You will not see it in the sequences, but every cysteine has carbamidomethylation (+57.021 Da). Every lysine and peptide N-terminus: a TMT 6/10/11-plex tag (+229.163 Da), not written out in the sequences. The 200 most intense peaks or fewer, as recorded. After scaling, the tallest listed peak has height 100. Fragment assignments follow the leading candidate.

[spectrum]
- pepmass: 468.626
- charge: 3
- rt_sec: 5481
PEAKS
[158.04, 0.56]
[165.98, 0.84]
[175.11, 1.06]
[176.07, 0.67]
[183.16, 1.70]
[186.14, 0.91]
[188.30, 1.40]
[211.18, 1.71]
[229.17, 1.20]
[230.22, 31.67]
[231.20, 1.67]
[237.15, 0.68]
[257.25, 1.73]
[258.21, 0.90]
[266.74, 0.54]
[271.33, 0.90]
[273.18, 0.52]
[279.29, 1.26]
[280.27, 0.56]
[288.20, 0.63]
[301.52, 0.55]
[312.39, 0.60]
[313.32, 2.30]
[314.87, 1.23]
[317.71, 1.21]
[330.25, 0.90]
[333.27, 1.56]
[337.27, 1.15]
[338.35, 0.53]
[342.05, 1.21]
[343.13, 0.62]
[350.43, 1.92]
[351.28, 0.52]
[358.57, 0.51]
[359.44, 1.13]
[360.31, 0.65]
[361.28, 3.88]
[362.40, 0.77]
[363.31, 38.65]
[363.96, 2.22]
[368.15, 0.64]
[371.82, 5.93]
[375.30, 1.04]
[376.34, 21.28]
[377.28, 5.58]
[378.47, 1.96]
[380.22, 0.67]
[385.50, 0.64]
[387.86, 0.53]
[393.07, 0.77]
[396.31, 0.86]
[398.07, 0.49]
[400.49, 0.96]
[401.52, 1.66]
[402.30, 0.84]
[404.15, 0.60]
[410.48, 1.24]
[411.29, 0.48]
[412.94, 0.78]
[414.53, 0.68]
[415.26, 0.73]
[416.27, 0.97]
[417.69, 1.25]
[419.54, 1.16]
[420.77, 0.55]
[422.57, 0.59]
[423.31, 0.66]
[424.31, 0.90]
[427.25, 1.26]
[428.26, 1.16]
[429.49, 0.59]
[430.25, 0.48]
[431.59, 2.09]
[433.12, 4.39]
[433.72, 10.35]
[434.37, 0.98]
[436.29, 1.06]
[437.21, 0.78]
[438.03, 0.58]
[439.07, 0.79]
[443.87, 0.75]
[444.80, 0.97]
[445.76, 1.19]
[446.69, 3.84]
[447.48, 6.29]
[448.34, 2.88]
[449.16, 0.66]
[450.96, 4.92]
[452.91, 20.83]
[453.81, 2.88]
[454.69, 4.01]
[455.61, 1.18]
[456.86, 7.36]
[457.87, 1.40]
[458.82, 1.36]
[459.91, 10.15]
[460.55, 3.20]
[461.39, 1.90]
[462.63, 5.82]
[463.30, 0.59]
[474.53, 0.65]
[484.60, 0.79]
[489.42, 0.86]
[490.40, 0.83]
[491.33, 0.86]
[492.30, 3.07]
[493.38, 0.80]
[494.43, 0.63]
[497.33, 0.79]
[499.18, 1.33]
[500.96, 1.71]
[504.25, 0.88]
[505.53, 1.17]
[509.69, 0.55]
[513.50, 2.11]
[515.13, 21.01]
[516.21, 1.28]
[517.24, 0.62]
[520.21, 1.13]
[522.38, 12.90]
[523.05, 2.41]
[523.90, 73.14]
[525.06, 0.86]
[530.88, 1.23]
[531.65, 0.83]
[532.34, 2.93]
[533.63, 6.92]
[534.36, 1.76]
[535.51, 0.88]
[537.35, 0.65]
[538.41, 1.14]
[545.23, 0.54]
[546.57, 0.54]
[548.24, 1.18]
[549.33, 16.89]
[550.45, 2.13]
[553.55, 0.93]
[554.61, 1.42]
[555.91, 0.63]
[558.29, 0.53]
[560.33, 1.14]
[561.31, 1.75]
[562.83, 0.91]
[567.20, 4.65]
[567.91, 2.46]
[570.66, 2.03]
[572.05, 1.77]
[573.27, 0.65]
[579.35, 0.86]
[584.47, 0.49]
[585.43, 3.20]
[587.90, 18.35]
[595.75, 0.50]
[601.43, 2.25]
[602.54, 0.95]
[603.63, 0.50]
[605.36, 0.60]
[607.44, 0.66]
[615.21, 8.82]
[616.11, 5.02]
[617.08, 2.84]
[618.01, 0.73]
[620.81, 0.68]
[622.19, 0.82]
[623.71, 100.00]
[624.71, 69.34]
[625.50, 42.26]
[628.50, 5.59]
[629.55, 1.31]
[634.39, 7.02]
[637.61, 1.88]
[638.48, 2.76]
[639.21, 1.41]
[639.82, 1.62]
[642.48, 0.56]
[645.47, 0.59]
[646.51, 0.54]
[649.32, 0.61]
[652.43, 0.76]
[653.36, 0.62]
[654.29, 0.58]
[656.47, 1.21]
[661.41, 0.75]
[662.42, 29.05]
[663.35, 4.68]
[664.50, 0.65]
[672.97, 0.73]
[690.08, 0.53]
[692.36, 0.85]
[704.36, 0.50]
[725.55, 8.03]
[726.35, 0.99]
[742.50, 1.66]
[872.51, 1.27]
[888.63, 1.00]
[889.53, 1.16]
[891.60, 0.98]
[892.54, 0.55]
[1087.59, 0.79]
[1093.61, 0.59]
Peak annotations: y1 (376.34); y2 (532.34); y6 2+ (456.86); y7 2+ (522.38); b1 (361.28); b2 (492.30); b3 (549.33); b4 (662.42); b7 2+ (515.13); y3-NH3 (628.50); y4-NH3 (725.55); b1 isotope (362.40); y1 isotope (377.28); b2 isotope (493.38); b3 isotope (550.45); y3-NH3 isotope (629.55); b4 isotope (663.35)
Rank 1: MMGIPIRK
Posterior probability: 98%
PTMs: only the fixed ones
Bonds covered: 6 of 7
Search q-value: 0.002
From protein: Threonine synthase-like 1 (THNSL1, Q8IYQ7)
Protein's organism: Homo sapiens
Residues the ladder does not order: P5-I6

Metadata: The specimen is from Homo sapiens. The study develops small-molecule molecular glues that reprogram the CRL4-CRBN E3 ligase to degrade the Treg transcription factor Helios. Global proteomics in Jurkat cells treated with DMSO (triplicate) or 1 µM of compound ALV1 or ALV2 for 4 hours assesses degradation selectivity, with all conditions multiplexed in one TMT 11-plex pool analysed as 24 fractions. Sample conditions: run type: fraction series; strain: Jurkat; material: cells; health: T-cell acute lymphoblastic leukemia cell line; time: 4 hours; tmt channels: vehicle (DMSO) x3, ALV1 1 µM, ALV2 1 µM; fraction: 22. Cleaved with trypsin. These are CID spectra acquired on Orbitrap Fusion Lumos. Fragment masses are of low resolution, good to about 0.5 m/z.